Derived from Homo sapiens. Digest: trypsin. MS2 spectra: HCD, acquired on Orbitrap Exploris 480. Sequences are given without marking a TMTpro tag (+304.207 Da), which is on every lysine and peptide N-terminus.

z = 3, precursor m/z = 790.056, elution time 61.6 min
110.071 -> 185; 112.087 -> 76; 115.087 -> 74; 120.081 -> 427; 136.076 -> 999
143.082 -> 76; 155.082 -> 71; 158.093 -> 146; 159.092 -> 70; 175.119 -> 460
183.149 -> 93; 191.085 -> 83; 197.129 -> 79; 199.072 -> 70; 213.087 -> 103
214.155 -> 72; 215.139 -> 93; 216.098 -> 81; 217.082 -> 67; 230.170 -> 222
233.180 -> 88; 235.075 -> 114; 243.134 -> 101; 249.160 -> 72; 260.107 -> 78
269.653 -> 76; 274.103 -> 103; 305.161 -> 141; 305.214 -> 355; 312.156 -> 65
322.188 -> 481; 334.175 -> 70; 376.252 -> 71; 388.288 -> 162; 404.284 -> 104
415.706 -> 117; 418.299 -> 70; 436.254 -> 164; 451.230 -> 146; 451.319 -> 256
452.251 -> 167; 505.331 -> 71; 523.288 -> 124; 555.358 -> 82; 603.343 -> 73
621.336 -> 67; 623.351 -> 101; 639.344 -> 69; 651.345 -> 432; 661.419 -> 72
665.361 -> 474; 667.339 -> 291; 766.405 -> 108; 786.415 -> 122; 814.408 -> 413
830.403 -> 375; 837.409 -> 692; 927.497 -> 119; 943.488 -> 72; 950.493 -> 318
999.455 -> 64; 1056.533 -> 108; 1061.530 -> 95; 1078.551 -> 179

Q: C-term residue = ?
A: Arginine (R)

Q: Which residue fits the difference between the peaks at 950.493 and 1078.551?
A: With a residue mass of 128.059, glutamine (Q) matches the gap of 128.058.

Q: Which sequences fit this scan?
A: MSQYLESM[+15.9949]QIGDTIEFR 0.95

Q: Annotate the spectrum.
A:
136.08  immonium Y
837.41  y7
322.19  y2
665.36  y5
175.12  y1
651.35  b3
120.08  immonium F
814.41  b4
305.21  whole tag
950.49  y8
1078.55  y9
436.25  b1
451.23  y3
158.09  y1-NH3
305.16  y2-NH3
523.29  b2
786.42  a4
927.50  b5
235.08  int. SM[+15.9949]
1056.53  b6
274.10  int. GDT
623.35  a3
243.13  int. LE
1061.53  y9-NH3
215.14  int. TI
216.10  int. SQ
197.13  int. TI-H2O
112.09  immonium R-NH3
199.07  int. ES-H2O
217.08  int. ES